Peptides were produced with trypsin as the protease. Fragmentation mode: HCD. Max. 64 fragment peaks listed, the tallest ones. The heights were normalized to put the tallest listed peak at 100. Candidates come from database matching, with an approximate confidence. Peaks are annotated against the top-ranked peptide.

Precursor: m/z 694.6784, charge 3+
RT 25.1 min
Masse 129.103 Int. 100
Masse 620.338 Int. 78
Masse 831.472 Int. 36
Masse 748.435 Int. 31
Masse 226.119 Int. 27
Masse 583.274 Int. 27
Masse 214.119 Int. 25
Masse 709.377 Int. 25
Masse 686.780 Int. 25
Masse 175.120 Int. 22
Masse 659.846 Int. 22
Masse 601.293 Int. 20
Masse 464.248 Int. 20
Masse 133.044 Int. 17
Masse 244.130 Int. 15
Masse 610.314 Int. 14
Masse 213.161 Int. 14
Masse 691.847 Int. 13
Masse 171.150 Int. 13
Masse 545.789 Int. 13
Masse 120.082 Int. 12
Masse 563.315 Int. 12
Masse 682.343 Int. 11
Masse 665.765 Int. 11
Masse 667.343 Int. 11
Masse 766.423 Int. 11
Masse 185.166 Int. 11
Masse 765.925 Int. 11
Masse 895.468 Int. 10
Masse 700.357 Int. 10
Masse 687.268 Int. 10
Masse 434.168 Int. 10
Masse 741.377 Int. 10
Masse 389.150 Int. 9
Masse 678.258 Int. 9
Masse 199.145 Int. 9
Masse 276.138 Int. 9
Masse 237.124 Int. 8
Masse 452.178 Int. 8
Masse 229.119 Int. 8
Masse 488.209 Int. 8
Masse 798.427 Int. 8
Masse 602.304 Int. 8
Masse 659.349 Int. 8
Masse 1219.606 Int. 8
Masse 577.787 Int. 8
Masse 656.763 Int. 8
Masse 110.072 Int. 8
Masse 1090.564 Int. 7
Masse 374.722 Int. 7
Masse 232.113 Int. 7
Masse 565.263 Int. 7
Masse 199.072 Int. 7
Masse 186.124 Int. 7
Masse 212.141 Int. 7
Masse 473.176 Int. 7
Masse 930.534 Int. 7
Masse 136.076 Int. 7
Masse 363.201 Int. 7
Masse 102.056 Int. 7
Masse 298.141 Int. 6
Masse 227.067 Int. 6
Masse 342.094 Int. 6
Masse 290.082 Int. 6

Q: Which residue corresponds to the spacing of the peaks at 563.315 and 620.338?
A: Observed 57.023, residue mass 57.021, matched to glycine (G).

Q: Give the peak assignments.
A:
620.338,y6
831.472,y8-CH4SO
748.435,y7
583.274,b5-H2O
709.377,y13-CH4SO++
175.120,y1
659.846,y12-CH4SO++
601.293,b5
464.248,y4
133.044,imm C(cam)
691.847,y12++
545.789,y10-CH4SO++
563.315,y5
682.343,b6-H2O
895.468,y8
700.357,b6
741.377,y13++
389.150,int VEC[Carbamidomethyl]
577.787,y10++
374.722,y7++
363.201,y3
102.056,a1
227.067,b2-H2O
342.094,b3-H2O

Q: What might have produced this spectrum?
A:
- EDDKLVVEC[Carbamidomethyl]VM[Oxidation]KGVTSTR, confident

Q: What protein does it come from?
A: Fatty acid-binding protein, adipocyte (FABP4, P15090), residues 110 to 127.

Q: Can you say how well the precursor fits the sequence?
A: m/z (calc) = 694.6784; error = 0.0 ppm.

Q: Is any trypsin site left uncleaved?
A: After K4 and K12; 2 in total.

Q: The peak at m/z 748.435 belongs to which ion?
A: The identity of the m/z 748.435 peak is y7: the last 7 residues (KGVTSTR), charge 1+.